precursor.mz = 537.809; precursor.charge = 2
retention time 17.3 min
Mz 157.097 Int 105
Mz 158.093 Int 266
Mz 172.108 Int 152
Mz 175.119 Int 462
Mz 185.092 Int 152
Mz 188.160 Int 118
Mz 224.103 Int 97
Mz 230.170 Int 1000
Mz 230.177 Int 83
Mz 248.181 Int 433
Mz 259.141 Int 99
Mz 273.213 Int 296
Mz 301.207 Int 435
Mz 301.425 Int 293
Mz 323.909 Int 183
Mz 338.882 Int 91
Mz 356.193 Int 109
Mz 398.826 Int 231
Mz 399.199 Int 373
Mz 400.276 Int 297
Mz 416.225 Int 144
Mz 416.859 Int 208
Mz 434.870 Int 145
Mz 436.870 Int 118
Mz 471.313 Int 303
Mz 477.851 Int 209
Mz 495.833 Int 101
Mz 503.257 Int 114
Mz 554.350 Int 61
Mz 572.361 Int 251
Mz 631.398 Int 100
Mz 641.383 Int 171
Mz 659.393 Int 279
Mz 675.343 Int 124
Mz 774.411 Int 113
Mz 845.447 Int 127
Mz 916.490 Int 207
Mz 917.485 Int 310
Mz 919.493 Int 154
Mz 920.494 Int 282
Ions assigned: {"175.119": "y(1) +R", "416.225": "y(4) +PSG", "503.257": "y(5) +S", "675.343": "y(7) +AT", "774.411": "y(8) +V", "301.207": "b(1) +(tmt)-A", "400.276": "b(2) +V", "471.313": "b(3) +A", "572.361": "b(4) +T", "659.393": "b(5) +S", "158.093": "y(1)-NH3", "399.199": "y(4)-NH3", "554.350": "b(4)-H2O", "641.383": "b(5)-H2O", "273.213": "a(1)", "631.398": "a(5)", "157.097": "internal SP-CO", "185.092": "internal SP", "230.170": "intact tag"}
Best hit: (tmt)-AVATSPSGR (99%)
Calculated mass: 1073.6032 Da | Cleavages seen: 6 of 8 | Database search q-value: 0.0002 | Observed mass: 1073.603 Da

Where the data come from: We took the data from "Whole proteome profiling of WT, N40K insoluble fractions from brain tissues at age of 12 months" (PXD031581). The sample material stems from Mus musculus. The sample: run type: fraction series; material: hippocampus; time: 12 months of age; extract: RIPA-insoluble fraction (8 M urea, 2% SDS); tmt mix: wild type and N40K transgenic; fraction: 35. For digestion, trypsin was used. Instrument: Q Exactive HF; fragmentation: HCD.